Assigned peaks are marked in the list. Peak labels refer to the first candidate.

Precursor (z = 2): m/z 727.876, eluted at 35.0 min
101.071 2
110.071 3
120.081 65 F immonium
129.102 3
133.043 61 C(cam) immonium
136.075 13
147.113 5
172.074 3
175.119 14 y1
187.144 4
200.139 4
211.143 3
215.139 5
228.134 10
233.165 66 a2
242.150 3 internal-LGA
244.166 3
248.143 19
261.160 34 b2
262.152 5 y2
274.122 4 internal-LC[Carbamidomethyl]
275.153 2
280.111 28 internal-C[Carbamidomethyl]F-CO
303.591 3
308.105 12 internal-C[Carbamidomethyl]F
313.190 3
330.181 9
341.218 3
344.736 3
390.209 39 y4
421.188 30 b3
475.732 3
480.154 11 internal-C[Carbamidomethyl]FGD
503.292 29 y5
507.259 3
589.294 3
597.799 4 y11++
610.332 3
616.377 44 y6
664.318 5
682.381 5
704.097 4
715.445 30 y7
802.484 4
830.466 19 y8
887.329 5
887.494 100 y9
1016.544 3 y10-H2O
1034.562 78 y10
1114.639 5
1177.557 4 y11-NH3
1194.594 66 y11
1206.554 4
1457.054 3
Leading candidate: FLC[Carbamidomethyl]FGDVLLGASR
Match confidence: 99%
Elemental formula: C66H103N17O18S | Bonds covered: 10 of 12 | Species: Homo sapiens | Measured neutral mass: 1453.737 Da | Residues whose order the peaks leave open: F1-L2, G10-A11

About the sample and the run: The sample was obtained from Homo sapiens. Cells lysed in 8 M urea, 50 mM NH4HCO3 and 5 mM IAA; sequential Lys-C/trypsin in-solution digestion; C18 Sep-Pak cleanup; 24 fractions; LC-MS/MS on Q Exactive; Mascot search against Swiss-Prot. Sample details: run type: fraction series; strain: Hep3B; material: cells; health: hepatocellular carcinoma; method: Q Exactive, data-dependent LC-MS/MS; fraction: fraction 21. The spectra were recorded with HCD fragmentation.